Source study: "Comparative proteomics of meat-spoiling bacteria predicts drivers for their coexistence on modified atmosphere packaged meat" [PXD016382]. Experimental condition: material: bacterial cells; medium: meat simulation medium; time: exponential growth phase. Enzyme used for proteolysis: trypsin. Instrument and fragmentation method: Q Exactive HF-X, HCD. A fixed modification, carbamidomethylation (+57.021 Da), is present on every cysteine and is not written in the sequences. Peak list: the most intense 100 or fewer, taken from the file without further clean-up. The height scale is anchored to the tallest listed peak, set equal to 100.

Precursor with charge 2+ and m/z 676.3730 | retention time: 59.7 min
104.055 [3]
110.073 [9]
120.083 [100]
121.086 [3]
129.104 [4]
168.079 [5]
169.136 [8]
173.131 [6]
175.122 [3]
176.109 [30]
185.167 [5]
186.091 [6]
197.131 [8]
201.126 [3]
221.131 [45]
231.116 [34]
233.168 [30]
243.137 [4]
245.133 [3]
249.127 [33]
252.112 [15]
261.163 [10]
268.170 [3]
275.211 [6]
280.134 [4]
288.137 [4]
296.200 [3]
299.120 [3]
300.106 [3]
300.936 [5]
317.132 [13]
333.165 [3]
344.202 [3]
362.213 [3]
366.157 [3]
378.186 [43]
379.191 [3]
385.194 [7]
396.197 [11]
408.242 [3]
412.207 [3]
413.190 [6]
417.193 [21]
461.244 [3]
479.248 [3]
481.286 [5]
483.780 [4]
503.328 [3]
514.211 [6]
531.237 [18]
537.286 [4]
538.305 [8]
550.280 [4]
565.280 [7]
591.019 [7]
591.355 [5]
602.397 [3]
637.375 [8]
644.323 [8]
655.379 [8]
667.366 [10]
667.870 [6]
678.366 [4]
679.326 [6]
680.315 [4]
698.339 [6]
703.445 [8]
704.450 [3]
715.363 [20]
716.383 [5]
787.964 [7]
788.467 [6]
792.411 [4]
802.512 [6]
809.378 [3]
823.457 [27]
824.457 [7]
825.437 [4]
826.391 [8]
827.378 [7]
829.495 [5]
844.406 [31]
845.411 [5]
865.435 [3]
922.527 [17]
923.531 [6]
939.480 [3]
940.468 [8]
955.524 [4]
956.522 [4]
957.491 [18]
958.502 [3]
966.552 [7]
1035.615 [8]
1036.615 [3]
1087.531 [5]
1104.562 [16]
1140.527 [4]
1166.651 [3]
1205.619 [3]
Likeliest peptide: QGMIVWVYSLR
Certainty: 99%
Modified residues: none | Chemical formula: C63H98N16O15S | Monoisotopic mass: 1350.7118 Da | Error: +14.5 ppm | Explained intensity: 19% | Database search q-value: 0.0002 | Precursor neutral mass: 1350.731 Da
Interpreted peaks: imm M 104.06; b2-H2O+ 168.08; y1+ 175.12; b2+ 186.09; b3-H2O+ 299.12; b3-NH3+ 300.11; b3+ 317.13; b4-H2O+ 412.21; b4-NH3+ 413.19; y4+ 538.31; y5+ 637.38; p-H2O++ 667.37; p-H2O++ 13C 667.87; b6-NH3+ 698.34; b6+ 715.36; y6+ 823.46; y6+ 13C 824.46; y7+ 922.53; y7+ 13C 923.53; y8+ 1035.62; y8+ 13C 1036.62; y9+ 1166.65
Looks chimeric with: FTFIEAINHNF [z=2] - b2+ 249.13; y2+ 280.13; b3+ 396.20; y3+ 417.19; y4+ 531.24; y5+ 644.32; y7+ 844.41; y8+ 957.49; y9+ 1104.56